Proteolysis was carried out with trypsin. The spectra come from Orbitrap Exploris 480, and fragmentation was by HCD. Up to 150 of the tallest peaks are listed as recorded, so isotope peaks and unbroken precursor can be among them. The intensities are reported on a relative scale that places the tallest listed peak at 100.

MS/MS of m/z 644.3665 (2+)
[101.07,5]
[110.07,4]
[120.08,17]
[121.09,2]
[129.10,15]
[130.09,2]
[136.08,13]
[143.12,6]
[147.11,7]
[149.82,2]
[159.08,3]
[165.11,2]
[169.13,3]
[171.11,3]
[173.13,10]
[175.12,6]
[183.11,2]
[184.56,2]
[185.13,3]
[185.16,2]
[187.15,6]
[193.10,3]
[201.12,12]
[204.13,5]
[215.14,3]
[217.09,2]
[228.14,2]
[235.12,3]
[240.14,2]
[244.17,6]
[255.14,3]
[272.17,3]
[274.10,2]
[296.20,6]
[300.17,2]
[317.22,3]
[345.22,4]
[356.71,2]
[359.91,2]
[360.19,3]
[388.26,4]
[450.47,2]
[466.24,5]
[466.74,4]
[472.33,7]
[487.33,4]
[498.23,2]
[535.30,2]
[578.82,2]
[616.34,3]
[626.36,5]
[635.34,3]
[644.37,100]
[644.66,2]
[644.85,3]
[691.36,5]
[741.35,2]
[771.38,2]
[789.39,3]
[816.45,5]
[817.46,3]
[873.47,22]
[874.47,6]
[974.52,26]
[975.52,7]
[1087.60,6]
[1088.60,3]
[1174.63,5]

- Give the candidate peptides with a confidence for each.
  LSLTGDDVVALGK
Estimated probability: 99%
Not ruled out: none in contention

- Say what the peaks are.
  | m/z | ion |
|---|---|
| 129.10 | y1-H2O |
| 130.09 | y1-NH3 |
| 143.12 | VA-CO internal |
| 147.11 | y1 |
| 159.08 | TG internal |
| 171.11 | VA internal |
| 173.13 | a2 |
| 183.11 | b2-H2O |
| 185.13 | AL internal |
| 187.15 | LT-CO internal |
| 201.12 | b2 |
| 204.13 | y2 |
| 215.14 | LT internal |
| 274.10 | TGD internal |
| 296.20 | b3-H2O |
| 317.22 | y3 |
| 388.26 | y4 |
| 487.33 | y5 |
| 535.30 | y11-H2O²⁺ |
| 578.82 | y12-H2O²⁺ |
| 816.45 | y8 |
| 817.46 | y8 13C |
| 873.47 | y9 |
| 974.52 | y10 |
| 975.52 | y10 13C |
| 1087.60 | y11 |
| 1088.60 | y11 13C |
| 1174.63 | y12 |

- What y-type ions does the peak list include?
  y1, y2, y3, y4, y5, y8, y9, y10, y11 and y12.